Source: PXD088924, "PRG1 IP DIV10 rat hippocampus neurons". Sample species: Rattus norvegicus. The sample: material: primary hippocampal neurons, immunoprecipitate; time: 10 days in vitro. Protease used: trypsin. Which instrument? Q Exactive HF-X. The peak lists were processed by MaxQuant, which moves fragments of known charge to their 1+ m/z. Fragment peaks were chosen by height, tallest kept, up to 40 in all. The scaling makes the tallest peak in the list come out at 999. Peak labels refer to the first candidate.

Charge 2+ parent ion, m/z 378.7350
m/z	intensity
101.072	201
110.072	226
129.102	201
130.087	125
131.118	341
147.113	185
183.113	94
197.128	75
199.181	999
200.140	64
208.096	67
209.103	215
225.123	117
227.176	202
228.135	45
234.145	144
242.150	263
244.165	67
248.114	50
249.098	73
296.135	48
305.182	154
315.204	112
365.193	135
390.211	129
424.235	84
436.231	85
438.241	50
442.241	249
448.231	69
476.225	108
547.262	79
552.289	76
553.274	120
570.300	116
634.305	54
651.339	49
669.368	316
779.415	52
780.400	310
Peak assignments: 147.11: y1 +K | 315.20: y3 +PA | 242.15: b2 +K(ac)A | 129.10: y1-H2O | 130.09: y1-NH3 | 200.14: y2-H2O | 225.12: b2-NH3
Putative IDs:
- K(ac)AVTPAK - 20%
- QISLPAK - 10%
Neutral mass: 755.455 Da